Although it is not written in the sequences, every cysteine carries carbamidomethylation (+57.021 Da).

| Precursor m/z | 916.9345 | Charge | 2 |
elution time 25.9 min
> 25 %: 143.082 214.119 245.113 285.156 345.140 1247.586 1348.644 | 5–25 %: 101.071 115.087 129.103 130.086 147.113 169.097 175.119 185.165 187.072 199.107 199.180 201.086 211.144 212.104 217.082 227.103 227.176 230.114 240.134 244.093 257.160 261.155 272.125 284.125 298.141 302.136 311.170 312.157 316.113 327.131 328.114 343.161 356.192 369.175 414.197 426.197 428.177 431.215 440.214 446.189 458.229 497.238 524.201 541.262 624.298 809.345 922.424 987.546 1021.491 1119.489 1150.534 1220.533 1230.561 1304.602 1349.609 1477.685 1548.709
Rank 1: AAAAAETPEVLRECGCK
Reliability: 0.99
Other contenders: n/a
Formula: C74H125N23O27S2
Theoretical neutral mass: 1831.8557 Da
Precursor mass error: -0.7 ppm
Cleavages seen: 12 of 16
Neutral mass: 1831.854 Da
Residues whose order the peaks leave open: R12-E13, C14-C16
Fragment annotation:
ion	m/z
a2	115.087
y1-H2O	129.103
y1-NH3	130.086
b2	143.082
y1	147.113
TP internal	199.107
AE internal	201.086
b3	214.119
PE internal	227.103
a4	257.160
AAE internal	272.125
AET-H2O internal	284.125
b4	285.156
AET internal	302.136
AAAE internal	343.161
b5	356.192
y4	524.201
y10(2+)	624.298
y6	809.345
y7	922.424
y8	1021.491
y9	1150.534
y10-NH3	1230.561
y10	1247.586
y11	1348.644
y12	1477.685
y13	1548.709

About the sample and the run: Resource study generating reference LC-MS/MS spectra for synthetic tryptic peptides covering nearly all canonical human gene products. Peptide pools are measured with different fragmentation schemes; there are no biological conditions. Sample details: run type: standard. Precursors were fragmented using HCD. The peptides are synthetic standards.